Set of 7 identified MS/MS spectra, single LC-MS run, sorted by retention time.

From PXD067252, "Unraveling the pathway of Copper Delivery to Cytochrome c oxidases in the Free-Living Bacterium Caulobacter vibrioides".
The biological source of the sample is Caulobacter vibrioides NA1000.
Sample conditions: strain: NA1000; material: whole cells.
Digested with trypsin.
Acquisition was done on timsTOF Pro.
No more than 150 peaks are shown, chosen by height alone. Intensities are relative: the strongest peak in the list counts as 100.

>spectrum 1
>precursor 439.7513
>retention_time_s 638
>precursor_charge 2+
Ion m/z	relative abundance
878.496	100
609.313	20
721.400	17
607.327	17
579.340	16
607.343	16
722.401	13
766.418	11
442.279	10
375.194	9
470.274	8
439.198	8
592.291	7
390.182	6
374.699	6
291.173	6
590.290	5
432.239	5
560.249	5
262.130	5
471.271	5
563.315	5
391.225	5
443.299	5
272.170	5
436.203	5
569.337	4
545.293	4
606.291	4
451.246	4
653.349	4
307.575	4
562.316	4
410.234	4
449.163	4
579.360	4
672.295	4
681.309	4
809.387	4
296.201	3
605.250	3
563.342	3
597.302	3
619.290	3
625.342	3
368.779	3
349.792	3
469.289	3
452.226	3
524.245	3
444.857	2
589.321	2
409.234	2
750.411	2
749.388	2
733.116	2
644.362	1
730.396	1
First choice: LRAEHPR (confidence 0.90)
Monoisotopic mass: 877.4882 Da; Backbone bonds with an ion: 3 of 6; Source protein: Thiamine monophosphate synthase TenI (CCNA_03862, A0A0H3CDD5)
Interpreted peaks: 272.170 [y2] | 409.234 [y3] | 609.313 [y5] | 470.274 [b4] | 607.327 [b5] | 391.225 [y3-18] | 592.291 [y5-17] | 374.699 [y6-17(2+)] | 589.321 [b5-18] | 442.279 [a4] | 579.340 [a5] | 878.496 [prec]

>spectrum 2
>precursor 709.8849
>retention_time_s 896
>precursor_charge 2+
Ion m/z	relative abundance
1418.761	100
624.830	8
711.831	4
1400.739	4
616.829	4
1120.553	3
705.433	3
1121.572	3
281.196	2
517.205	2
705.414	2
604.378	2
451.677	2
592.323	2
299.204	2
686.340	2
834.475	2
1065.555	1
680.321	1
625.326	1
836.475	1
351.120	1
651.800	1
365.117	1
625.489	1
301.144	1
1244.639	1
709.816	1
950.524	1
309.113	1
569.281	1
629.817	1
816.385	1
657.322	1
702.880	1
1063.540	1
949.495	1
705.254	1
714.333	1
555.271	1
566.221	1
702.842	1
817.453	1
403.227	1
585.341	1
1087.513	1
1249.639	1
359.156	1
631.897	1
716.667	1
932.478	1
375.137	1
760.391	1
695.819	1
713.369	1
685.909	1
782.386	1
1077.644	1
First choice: GLKGDNETTSLKR (confidence 0.90)
Monoisotopic mass: 1417.7525 Da; Backbone bonds with an ion: 7 of 12; Source protein: ATP-dependent helicase, dinG family (CCNA_02118, A0A0H3C881)
Interpreted peaks: 604.378 [y5] | 705.433 [y6] | 834.475 [y7] | 1063.540 [y9] | 1120.553 [y10] | 624.830 [y11(2+)] | 299.204 [b3] | 714.333 [b7] | 1244.639 [b12] | 817.453 [y7-17] | 281.196 [b3-18] | 1418.761 [prec] | 625.326 [y11(2+) isotope]

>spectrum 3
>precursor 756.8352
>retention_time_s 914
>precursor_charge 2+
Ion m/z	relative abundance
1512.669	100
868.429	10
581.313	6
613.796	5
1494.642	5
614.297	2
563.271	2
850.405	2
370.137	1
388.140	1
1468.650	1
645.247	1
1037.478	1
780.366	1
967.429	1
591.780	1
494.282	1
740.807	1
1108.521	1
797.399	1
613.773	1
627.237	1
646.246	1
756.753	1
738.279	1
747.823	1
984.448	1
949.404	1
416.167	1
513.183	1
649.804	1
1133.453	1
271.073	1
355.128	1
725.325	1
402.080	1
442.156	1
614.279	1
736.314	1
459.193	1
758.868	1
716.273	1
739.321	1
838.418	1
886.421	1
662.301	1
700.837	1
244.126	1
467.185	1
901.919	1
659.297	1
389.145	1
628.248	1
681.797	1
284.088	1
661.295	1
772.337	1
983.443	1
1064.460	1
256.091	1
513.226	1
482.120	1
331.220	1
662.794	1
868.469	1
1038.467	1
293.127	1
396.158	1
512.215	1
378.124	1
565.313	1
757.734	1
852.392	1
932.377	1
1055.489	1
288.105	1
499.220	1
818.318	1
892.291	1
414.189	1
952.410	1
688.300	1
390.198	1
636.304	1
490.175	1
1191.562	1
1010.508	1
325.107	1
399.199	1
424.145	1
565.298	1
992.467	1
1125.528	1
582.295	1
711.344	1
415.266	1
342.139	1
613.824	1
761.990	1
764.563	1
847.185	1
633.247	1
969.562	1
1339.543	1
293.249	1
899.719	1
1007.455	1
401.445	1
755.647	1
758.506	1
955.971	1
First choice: NGDTAADATDSYRR (confidence 0.90)
Monoisotopic mass: 1511.6601 Da; Backbone bonds with an ion: 8 of 13; Source protein: Beta-glucosidase (CCNA_02220, A0A0H3C9V1)
Interpreted peaks: 331.220 [y2] | 494.282 [y3] | 581.313 [y4] | 797.399 [y6] | 868.429 [y7] | 983.443 [y8] | 1125.528 [y10] | 563.271 [y10(2+)] | 613.796 [y11(2+)] | 388.140 [b4] | 645.247 [b7] | 716.273 [b8] | 932.377 [b10] | 780.366 [y6-17] | 850.405 [y7-18] | 1037.478 [y9-17] | 1108.521 [y10-17] | 662.301 [y12-18(2+)] | 662.794 [y12-17(2+)] | 370.137 [b4-18] | 442.156 [b5-17] | 512.215 [b6-18] | 627.237 [b7-18] | 747.823 [prec-18(2+)] | 1512.669 [prec] | 389.145 [b4 isotope] | 614.297 [y11(2+) isotope] | 646.246 [b7 isotope]

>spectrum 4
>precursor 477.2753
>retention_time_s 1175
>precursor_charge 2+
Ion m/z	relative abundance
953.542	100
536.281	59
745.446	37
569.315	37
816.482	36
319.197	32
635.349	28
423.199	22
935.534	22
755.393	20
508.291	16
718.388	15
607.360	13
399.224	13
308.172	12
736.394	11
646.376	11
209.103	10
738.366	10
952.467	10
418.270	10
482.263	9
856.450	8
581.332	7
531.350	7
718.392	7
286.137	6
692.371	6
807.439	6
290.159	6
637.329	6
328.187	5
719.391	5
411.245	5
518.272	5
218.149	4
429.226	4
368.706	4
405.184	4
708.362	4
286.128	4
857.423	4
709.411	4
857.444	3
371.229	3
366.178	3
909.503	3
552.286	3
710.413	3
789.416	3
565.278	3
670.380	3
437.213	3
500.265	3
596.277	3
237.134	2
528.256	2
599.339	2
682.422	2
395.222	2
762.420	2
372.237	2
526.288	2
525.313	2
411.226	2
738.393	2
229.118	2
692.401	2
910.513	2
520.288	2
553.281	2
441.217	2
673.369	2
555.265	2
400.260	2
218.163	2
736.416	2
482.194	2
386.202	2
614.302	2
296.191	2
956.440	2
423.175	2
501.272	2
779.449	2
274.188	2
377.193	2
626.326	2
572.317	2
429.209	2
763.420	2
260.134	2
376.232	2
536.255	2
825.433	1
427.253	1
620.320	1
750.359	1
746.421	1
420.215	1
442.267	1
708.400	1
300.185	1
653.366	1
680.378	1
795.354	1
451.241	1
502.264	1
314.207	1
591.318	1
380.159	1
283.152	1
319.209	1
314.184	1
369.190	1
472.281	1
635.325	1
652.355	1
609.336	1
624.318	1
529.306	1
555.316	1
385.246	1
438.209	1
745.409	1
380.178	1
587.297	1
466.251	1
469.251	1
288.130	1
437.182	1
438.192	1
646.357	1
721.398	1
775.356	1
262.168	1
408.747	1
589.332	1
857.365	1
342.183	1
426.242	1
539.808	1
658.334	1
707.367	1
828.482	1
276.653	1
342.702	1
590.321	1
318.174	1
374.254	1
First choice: HAVDLVTAK (confidence 0.99)
Monoisotopic mass: 952.5342 Da; Backbone bonds with an ion: 8 of 8; Source protein: Bifunctional enzyme IspD/IspF (ispDF, B8GW85)
Interpreted peaks: 218.149 [y2] | 319.197 [y3] | 418.270 [y4] | 531.350 [y5] | 646.376 [y6] | 745.446 [y7] | 816.482 [y8] | 408.747 [y8(2+)] | 209.103 [b2] | 308.172 [b3] | 423.199 [b4] | 536.281 [b5] | 635.349 [b6] | 318.174 [b6(2+)] | 736.394 [b7] | 368.706 [b7(2+)] | 807.439 [b8] | 400.260 [y4-18] | 290.159 [b3-18] | 405.184 [b4-18] | 518.272 [b5-18] | 718.388 [b7-18] | 789.416 [b8-18] | 395.222 [b8-18(2+)] | 508.291 [a5] | 607.360 [a6] | 708.400 [a7] | 953.542 [prec] | 229.118 [int DL] | 286.137 [int AVD] | 314.207 [int LVT] | 328.187 [int VDL] | 385.246 [int LVTA] | 399.224 [int AVDL] | 427.253 [int VDLV] | 719.391 [b7-18 isotope]

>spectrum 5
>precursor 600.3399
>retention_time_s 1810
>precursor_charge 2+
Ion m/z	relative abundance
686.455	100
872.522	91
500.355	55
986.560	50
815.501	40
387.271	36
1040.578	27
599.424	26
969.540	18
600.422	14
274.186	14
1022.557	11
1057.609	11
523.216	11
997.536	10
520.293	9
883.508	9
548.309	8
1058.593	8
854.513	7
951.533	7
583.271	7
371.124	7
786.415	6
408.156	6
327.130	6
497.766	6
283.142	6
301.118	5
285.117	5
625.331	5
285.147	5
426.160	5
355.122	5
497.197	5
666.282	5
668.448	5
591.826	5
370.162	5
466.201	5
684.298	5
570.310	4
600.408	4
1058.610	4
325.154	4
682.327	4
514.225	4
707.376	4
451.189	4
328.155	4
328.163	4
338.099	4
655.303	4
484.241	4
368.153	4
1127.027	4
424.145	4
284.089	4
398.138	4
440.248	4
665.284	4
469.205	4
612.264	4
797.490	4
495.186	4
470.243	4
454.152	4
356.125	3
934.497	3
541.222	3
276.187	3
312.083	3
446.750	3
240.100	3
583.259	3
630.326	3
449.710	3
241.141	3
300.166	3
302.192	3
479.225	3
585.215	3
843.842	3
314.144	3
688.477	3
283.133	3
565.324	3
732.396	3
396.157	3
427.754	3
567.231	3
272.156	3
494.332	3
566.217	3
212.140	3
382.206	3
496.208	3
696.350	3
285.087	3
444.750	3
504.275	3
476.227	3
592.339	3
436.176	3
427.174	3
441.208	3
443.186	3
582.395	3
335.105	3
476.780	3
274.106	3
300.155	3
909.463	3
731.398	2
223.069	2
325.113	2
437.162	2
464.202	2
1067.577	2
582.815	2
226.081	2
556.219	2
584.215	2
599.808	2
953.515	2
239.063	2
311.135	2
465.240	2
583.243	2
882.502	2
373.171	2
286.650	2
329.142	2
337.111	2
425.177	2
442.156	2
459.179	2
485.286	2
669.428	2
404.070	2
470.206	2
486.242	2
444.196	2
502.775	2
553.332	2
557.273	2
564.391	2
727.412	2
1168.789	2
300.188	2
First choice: AAANGESVILVR (confidence 0.99)
Monoisotopic mass: 1198.6670 Da; Backbone bonds with an ion: 8 of 11; Source protein: Pyruvate, phosphate dikinase (CCNA_01538, A0A0H3C7L8)
Interpreted peaks: 274.186 [y2] | 387.271 [y3] | 500.355 [y4] | 686.455 [y6] | 815.501 [y7] | 872.522 [y8] | 986.560 [y9] | 1057.609 [y10] | 328.163 [b4] | 514.225 [b6] | 582.395 [y5-17] | 668.448 [y6-18] | 669.428 [y6-17] | 797.490 [y7-18] | 854.513 [y8-18] | 427.754 [y8-18(2+)] | 969.540 [y9-17] | 1040.578 [y10-17] | 520.293 [y10-18(2+)] | 311.135 [b4-17] | 368.153 [b5-17] | 496.208 [b6-18] | 497.197 [b6-17] | 583.243 [b7-18] | 682.327 [b8-18] | 909.463 [b10-17] | 300.166 [a4] | 591.826 [prec-17(2+)] | 314.144 [int AANG] | 373.171 [int GESV] | 1058.610 [y10 isotope]

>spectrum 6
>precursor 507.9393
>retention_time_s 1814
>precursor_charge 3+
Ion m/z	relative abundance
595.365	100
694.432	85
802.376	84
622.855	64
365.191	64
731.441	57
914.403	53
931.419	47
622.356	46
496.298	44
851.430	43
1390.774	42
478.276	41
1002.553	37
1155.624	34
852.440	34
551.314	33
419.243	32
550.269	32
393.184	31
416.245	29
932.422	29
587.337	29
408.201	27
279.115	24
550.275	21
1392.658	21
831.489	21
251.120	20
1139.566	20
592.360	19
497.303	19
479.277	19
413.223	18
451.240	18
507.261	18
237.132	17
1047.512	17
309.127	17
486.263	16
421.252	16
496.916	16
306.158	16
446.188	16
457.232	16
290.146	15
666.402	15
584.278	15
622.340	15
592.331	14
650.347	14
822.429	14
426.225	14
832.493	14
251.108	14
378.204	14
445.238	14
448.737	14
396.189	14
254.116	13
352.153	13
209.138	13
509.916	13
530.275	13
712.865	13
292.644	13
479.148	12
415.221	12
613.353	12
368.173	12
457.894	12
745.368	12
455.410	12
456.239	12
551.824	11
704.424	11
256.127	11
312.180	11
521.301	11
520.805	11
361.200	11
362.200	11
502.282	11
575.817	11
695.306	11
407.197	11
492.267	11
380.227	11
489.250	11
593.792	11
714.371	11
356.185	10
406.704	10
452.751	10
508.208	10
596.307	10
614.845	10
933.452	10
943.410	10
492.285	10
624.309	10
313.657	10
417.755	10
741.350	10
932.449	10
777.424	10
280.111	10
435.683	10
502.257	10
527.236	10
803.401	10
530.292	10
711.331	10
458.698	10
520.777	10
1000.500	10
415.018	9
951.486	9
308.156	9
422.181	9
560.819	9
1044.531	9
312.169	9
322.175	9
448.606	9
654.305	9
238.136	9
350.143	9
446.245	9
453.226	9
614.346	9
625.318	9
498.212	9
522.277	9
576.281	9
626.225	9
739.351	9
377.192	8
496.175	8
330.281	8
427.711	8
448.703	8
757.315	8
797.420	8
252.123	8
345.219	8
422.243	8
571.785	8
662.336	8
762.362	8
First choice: MFAAVGNHVVALHR (confidence 0.99)
Monoisotopic mass: 1520.8034 Da; Backbone bonds with an ion: 9 of 13; Source protein: Pseudouridine synthase (CCNA_01915, A0A0H3C9F0)
Interpreted peaks: 312.180 [y2] | 496.298 [y4] | 595.365 [y5] | 694.432 [y6] | 831.489 [y7] | 416.245 [y7(2+)] | 1002.553 [y9] | 551.314 [y10(2+)] | 622.356 [y12(2+)] | 1390.774 [y13] | 279.115 [b2] | 1155.624 [y11-17] | 251.120 [a2] | 502.257 [prec-17(3+)] | 290.146 [int FAA] | 309.127 [int GNH] | 421.252 [int VALH] | 252.123 [a2 isotope] | 497.303 [y4 isotope] | 622.855 [y12(2+) isotope] | 832.493 [y7 isotope]

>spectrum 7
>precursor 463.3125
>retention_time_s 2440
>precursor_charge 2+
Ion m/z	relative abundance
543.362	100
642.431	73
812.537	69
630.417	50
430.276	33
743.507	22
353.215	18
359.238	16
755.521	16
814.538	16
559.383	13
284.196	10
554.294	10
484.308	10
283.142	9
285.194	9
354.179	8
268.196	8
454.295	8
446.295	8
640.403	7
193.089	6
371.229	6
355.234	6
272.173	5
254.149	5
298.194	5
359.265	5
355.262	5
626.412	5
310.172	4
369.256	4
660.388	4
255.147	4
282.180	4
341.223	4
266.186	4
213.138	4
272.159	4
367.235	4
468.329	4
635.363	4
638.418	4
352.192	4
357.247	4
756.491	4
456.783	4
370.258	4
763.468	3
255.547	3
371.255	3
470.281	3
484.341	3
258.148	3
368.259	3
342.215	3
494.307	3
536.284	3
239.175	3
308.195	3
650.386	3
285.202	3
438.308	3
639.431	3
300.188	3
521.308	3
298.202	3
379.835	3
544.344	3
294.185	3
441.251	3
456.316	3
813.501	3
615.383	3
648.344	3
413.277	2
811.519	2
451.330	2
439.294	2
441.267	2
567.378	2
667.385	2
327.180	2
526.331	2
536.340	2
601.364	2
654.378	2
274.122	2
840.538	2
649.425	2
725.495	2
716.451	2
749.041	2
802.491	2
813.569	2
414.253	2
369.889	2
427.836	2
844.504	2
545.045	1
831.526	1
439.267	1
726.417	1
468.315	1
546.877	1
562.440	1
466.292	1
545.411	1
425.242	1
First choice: IGLVLALAR (confidence 0.99)
Monoisotopic mass: 924.6120 Da; Backbone bonds with an ion: 6 of 8; Source protein: Peptidoglycan glycosyltransferase MrdB (rodA, A0A0H3C9W3)
Interpreted peaks: 359.238 [y3] | 430.276 [y4] | 543.362 [y5] | 642.431 [y6] | 755.521 [y7] | 812.537 [y8] | 284.196 [b3] | 567.378 [b6] | 342.215 [y3-17] | 526.331 [y5-17] | 266.186 [b3-18] | 285.202 [b3 isotope]